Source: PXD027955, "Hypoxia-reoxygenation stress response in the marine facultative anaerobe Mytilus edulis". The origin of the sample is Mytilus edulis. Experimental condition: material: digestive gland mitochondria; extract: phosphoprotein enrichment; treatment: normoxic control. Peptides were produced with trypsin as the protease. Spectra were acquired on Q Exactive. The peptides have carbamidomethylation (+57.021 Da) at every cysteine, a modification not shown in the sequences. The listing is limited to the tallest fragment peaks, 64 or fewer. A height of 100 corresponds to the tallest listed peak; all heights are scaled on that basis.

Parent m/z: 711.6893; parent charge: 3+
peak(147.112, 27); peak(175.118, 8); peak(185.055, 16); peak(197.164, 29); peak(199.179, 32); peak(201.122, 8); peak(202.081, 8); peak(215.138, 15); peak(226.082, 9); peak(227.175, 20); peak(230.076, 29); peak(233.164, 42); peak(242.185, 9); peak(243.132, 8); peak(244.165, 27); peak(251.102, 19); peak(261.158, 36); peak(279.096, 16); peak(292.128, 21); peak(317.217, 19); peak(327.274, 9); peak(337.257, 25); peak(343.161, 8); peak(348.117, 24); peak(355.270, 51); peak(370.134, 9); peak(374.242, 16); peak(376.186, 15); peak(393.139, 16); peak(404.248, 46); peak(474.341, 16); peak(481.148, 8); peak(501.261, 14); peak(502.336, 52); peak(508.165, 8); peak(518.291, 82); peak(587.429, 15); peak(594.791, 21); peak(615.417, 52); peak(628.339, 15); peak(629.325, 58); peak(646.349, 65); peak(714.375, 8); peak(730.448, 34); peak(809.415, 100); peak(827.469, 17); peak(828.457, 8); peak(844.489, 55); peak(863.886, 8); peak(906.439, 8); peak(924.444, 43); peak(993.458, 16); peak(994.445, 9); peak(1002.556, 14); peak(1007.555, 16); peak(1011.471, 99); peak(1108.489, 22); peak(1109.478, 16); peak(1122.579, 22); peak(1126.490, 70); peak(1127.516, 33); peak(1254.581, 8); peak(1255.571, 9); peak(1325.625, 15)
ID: KLIFIDNYDSDYQNSGLK (50%); else KIIFIDNYDSDYQNSGLK (50%)
The I/L forms fit the peaks equally well.
Observed mass: 2132.046 Da
Interpreted peaks for the leading candidate:
peak(147.112, 27) y1; peak(175.118, 8) ?; peak(185.055, 16) ?; peak(197.164, 29) ?; peak(199.179, 32) int LI-28; peak(201.122, 8) ?; peak(202.081, 8) int NS; peak(215.138, 15) ?; peak(226.082, 9) ?; peak(227.175, 20) int LI; peak(230.076, 29) int DN; peak(233.164, 42) int IF-28; peak(242.185, 9) b2; peak(243.132, 8) ?; peak(244.165, 27) ?; peak(251.102, 19) int YD-28; peak(261.158, 36) int IF; peak(279.096, 16) int YD; peak(292.128, 21) int YQ; peak(317.217, 19) y3; peak(327.274, 9) a3; peak(337.257, 25) b3-18; peak(343.161, 8) int IDN; peak(348.117, 24) ?; peak(355.270, 51) b3; peak(370.134, 9) ?; peak(374.242, 16) int LIF; peak(376.186, 15) int FID; peak(393.139, 16) int DNY; peak(404.248, 46) y4; peak(474.341, 16) a4; peak(481.148, 8) ?; peak(501.261, 14) y5-17; peak(502.336, 52) b4; peak(508.165, 8) int DNYD; peak(518.291, 82) y5; peak(587.429, 15) a5; peak(594.791, 21) ?; peak(615.417, 52) b5; peak(628.339, 15) y6-18; peak(629.325, 58) y6-17; peak(646.349, 65) y6; peak(714.375, 8) ?; peak(730.448, 34) b6; peak(809.415, 100) y7; peak(827.469, 17) b7-17; peak(828.457, 8) ?; peak(844.489, 55) b7; peak(863.886, 8) ?; peak(906.439, 8) y8-18; peak(924.444, 43) y8; peak(993.458, 16) y9-18; peak(994.445, 9) y9-17; peak(1002.556, 14) ?; peak(1007.555, 16) b8; peak(1011.471, 99) y9; peak(1108.489, 22) y10-18; peak(1109.478, 16) y10-17; peak(1122.579, 22) b9; peak(1126.490, 70) y10; peak(1127.516, 33) ?; peak(1254.581, 8) ?; peak(1255.571, 9) ?; peak(1325.625, 15) ?